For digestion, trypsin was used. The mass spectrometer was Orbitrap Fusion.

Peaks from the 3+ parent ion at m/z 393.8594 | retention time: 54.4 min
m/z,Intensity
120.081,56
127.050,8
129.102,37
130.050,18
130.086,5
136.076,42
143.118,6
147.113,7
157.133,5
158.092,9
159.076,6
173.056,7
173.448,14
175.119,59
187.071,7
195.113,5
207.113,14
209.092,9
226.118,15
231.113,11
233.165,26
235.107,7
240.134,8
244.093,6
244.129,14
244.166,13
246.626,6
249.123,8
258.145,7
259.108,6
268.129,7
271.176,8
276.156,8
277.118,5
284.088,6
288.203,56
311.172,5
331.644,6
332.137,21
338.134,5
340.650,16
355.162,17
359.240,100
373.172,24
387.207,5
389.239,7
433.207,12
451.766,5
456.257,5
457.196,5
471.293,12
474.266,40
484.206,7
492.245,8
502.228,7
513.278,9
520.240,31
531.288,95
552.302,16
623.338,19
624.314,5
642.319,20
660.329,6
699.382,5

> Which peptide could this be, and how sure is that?
DKEFEGDALR
Confidence: very high, 99%
Other candidates: nothing close

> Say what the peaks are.
y1 (175.12) | y2 (288.20) | y3 (359.24) | y4 (474.27) | y5 (531.29) | y6 (660.33) | b2 (244.13) | b3 (373.17) | b4 (520.24) | y1-NH3 (158.09) | y2-NH3 (271.18) | y4-H2O (456.26) | y5-H2O (513.28) | y6-H2O (642.32) | b2-H2O (226.12) | b3-H2O (355.16) | b4-H2O (502.23) | a4 (492.25) | internal-EG-CO (159.08) | internal-GD (173.06) | internal-EG (187.07) | internal-KE-H2O (240.13) | internal-GDA (244.09) | internal-EF-CO (249.12) | internal-KE (258.15) | internal-EF-H2O (259.11) | internal-EF (277.12) | imm(F) (120.08)

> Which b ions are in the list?
b2, b3 and b4.

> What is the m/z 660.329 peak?
The annotation at m/z 660.329 is y6, which stands for the last 6 residues (EGDALR), charge 1+.